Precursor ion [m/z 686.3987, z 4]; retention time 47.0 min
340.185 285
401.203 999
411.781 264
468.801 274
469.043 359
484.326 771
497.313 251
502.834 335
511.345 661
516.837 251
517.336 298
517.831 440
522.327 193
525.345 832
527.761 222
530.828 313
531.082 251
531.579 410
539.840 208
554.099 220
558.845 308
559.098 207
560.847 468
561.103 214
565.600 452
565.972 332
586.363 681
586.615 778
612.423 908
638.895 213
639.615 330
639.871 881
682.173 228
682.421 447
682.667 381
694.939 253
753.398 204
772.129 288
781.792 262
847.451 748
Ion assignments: 401.203 = y_4+ | 847.451 = y_15++ | 484.326 = b_4+ | 612.423 = b_5+ | 411.781 = b_7++ | 468.801 = b_8++ | 525.345 = b_9++ | 694.939 = b_12++ | 516.837 = b_9-NH3++ | 340.185 = int. IPE | 517.336 = b_9-NH3++ isotope
What it could be: {"TRLLKPLNIPELLFATDRLHPDLG": "90%"}
PTMs: none
Chemical formula: C126H208N34O34
Calculated mass: 2741.5592 Da
Precursor error: +2.4 ppm
Cleavages seen: 7 of 23
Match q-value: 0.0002
From protein: Sec1 family domain-containing protein 2 (Scfd2, Q8BTY8)
Order not fixed by the main ion series: T1-L4, P6-L7, P10-L12, L13-H20, P21-G24

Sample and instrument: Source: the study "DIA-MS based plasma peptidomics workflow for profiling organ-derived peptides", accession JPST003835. Biological source: Mus musculus. Sample conditions: material: pancreas; extract: endogenous peptide extract. No digest: the peptides were measured without adding a protease. The measurements were made on timsTOF HT.